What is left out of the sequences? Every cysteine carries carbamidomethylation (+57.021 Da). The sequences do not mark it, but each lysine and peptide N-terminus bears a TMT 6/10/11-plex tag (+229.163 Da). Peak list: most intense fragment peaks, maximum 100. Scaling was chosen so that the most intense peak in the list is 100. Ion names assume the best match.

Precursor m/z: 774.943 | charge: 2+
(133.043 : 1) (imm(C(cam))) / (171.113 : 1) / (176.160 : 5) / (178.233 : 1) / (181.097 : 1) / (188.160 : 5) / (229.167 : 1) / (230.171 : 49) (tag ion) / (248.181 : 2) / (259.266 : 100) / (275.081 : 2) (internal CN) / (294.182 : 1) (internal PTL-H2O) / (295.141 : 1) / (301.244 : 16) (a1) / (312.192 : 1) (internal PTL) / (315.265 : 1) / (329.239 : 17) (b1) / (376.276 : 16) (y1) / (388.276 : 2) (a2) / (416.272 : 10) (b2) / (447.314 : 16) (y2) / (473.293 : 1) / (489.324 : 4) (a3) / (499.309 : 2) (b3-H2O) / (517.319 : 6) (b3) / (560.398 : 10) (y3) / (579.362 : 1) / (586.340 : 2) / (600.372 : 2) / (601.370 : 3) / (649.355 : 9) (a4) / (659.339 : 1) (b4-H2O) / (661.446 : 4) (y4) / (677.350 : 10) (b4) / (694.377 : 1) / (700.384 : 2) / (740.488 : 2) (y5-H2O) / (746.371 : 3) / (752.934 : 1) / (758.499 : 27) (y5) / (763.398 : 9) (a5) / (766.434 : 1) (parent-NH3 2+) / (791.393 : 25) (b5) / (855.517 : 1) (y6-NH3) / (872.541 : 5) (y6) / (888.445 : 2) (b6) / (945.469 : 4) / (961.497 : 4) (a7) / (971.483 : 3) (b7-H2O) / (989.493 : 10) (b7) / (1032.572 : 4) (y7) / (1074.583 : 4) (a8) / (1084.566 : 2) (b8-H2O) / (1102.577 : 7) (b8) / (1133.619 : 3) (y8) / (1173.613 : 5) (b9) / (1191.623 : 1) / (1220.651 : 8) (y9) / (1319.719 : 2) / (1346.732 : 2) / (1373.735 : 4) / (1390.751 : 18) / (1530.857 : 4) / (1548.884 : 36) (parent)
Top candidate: VSTCNPTLAK (confidence 99%)
Modified residues: only the fixed ones
Calculated mass: 1547.8747 Da
Backbone bonds with an ion: 9 of 9
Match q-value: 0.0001
Species: Bacillus subtilis
Stretches of unproven order: none

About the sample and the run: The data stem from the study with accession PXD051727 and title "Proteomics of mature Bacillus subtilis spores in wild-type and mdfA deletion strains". Organism of origin: Bacillus subtilis PY79. Conditions of this sample: strain: PY79; material: mature spores; extract: high pH reversed-phase peptide fraction; fraction: 5. For digestion, trypsin was used. Instrument = Orbitrap Fusion.